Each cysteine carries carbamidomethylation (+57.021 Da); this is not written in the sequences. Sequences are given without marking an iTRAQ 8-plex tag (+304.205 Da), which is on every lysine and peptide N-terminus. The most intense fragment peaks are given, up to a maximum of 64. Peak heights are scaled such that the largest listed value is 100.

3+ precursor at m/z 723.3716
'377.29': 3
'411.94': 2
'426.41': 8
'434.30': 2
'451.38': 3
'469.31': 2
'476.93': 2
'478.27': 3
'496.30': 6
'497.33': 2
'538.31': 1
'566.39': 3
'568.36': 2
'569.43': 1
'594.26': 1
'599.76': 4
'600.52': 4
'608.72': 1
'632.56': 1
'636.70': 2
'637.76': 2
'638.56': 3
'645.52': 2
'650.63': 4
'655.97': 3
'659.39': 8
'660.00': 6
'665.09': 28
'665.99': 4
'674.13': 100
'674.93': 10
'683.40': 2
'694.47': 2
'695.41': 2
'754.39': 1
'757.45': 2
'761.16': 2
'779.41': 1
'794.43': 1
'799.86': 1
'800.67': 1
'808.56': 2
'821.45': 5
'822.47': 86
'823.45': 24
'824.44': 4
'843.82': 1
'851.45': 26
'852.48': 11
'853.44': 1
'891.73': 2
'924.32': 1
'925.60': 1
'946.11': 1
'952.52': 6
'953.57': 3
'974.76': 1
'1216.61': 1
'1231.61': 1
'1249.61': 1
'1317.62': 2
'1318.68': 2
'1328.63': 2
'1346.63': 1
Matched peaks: 469.31 y3 +FFR, 568.36 y4 +V, 851.45 y7 +PAD, 426.41 y7^2, 952.52 y8 +T, 476.93 y8^2, 674.13 y12^2, 434.30 b1 +E, 822.47 b4 +CEV, 1317.62 b9, 659.39 b9^2, 665.09 y12-18^2, 566.39 a2, 823.45 b4 iso1, 852.48 y7 iso1, 953.57 y8 iso1, 1318.68 b9 iso1
Peptide: ECEVPPSLTPADVFFR
Confidence in the match: confident, 99%
Competing matches: none close
Molecular formula: C91[13C]7H150N23[15N]O29S | Neutral mass: 2167.093 Da

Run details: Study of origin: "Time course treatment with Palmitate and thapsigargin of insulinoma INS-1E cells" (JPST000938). The sample material stems from Rattus rattus. Recorded for this sample: material: INS-1E insulinoma cells; strain: INS-1E. Digestion enzyme: trypsin. Fragmentation by CID; spectra measured on LTQ Orbitrap Velos. Fragment m/z values are accurate only to about 0.5.